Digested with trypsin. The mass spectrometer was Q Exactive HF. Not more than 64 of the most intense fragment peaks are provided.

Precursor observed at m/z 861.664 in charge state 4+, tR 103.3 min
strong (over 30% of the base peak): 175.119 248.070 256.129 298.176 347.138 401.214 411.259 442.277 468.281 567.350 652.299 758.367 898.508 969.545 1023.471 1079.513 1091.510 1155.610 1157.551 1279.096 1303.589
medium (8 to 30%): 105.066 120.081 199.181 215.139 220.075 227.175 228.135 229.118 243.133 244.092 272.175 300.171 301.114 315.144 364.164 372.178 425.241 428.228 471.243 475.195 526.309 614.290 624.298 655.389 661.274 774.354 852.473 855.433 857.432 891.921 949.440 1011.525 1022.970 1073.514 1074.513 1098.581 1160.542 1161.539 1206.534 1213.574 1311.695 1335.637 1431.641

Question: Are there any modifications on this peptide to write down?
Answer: Yes. Modification list: carbamidomethylation on C2 and deamidation on N20.

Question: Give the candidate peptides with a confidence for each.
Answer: SC[Carbamidomethyl]VQWLIDQGVLFDTHIQPN[Deamidated]GEESYHLTR
How sure: very high

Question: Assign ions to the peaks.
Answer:
- 175.119: y1+
- 526.309: y4+
- 1091.510: y9+
- 1206.534: y10+
- 1303.589: y11+
- 652.299: y11++
- 1431.641: y12+
- 891.921: y15++
- 949.440: y16++
- 1022.970: y17++
- 1079.513: y18++
- 1157.551: y20++
- 1279.096: y22++
- 1335.637: y23++
- 248.070: b2+
- 347.138: b3+
- 475.195: b4+
- 661.274: b5+
- 774.354: b6+
- 220.075: a2+
- 301.114: int(DQG)
- 428.228: int(QWL)
- 120.081: imm F
- 1023.471: y17++ M+1

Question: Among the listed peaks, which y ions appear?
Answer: y1, y4, y9, y10, y11, y12, y15, y16, y17, y18, y20, y22 and y23.

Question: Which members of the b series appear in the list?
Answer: b2, b3, b4, b5 and b6.

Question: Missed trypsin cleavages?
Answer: No, none.

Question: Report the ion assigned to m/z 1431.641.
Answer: You are looking at y12+ at m/z 1431.641, which corresponds to the last 12 residues (QPNGEESYHLTR), charge 1+.